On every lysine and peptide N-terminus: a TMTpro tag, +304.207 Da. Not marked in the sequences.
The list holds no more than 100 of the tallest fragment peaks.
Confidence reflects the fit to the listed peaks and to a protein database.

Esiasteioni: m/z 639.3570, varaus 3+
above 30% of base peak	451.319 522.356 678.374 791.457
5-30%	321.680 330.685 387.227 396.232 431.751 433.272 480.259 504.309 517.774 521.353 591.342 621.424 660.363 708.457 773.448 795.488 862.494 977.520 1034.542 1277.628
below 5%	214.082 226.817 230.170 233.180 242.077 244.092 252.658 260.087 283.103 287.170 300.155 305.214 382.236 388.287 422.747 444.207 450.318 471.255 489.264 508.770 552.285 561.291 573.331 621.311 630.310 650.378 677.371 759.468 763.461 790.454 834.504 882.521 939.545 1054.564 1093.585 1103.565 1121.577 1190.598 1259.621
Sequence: QASSLADGSSSVAK
Match confidence: 0.99
Chemical formula: C68[13C]14H140N18[15N]4O29
Backbone bonds with an ion: 13 of 13
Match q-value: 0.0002
Source protein: Chemotaxis protein (mcp, Q6MIA9)
Residues: 290-303
Protein's organism: Bdellovibrio bacteriovorus
Precursor neutral mass: 1915.049 Da
Stretches of unproven order: none
Matched peaks: [(451.319, "y(1)+"), (522.356, "y(2)+"), (621.424, "y(3)+"), (708.457, "y(4)+"), (795.488, "y(5)+"), (882.521, "y(6)+"), (939.545, "y(7)+"), (1054.564, "y(8)+"), (433.272, "b(1)+"), (504.309, "b(2)+"), (591.342, "b(3)+"), (678.374, "b(4)+"), (791.457, "b(5)+"), (862.494, "b(6)+"), (977.520, "b(7)+"), (1034.542, "b(8)+"), (1121.577, "b(9)+"), (573.331, "b(3)-H2O+"), (660.363, "b(4)-H2O+"), (773.448, "b(5)-H2O+"), (1103.565, "b(9)-H2O+"), (1190.598, "b(10)-H2O+"), (1277.628, "b(11)-H2O+"), (650.378, "a(4)+"), (763.461, "a(5)+"), (834.504, "a(6)+"), (1093.585, "a(9)+"), (242.077, "int. DGS-H2O"), (244.092, "int. ADG"), (260.087, "int. DGS"), (300.155, "int. LAD"), (305.214, "whole tag")]

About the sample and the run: Species of origin: Bdellovibrio bacteriovorus HD100. Sample details: strain: HD100 and K-12 MG1655; material: cell pellet; genotype: wild type; medium: Ca/HEPES buffer. The proteins were cleaved with trypsin. Spectra from Orbitrap Fusion Lumos.